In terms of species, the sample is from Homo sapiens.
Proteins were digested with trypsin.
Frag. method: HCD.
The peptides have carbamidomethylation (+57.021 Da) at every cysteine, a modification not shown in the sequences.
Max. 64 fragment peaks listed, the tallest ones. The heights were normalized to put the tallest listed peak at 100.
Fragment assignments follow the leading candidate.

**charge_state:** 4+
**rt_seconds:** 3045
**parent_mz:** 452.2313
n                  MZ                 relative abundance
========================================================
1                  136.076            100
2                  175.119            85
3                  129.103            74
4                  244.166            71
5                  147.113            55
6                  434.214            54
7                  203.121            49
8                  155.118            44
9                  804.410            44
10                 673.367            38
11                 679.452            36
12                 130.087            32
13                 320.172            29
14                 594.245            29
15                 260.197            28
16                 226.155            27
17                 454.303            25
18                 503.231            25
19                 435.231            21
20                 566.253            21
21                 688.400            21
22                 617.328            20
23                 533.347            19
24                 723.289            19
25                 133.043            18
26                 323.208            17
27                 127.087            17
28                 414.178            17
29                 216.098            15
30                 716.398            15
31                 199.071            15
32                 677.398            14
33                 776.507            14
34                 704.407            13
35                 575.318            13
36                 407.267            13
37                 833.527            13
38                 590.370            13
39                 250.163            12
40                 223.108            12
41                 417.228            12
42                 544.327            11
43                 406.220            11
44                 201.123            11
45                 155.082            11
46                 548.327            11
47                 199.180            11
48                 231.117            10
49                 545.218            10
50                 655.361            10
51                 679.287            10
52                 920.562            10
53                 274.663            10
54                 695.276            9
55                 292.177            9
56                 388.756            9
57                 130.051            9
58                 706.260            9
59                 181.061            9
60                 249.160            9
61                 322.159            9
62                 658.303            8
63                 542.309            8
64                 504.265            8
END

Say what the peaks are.
147.113 [y1+], 244.166 [y2+], 454.303 [y4+], 679.452 [y6+], 776.507 [y7+], 388.756 [y7++], 833.527 [y8+], 920.562 [y9+], 542.309 [y10++], 320.172 [b2+], 434.214 [b3+], 594.245 [b4+], 723.289 [b5+], 129.103 [y1-H2O+], 130.087 [y1-NH3+], 226.155 [y2-H2O+], 706.260 [b5-NH3+], 292.177 [a2+], 406.220 [a3+], 566.253 [a4+], 323.208 [internal PPK], 533.347 [internal PPKPL], 133.043 [C(cam) immonium], 136.076 [Y immonium]

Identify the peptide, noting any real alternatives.
1) RYNCEYSGPPKPLPK, probability 99%

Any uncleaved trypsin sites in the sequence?
1, namely after R1.

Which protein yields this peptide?
NPC intracellular cholesterol transporter 1 (NPC1, O15118), residues 39 to 53.

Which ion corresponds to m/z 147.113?
At m/z 147.113: y1+, corresponding to the last residue (K), charge 1+.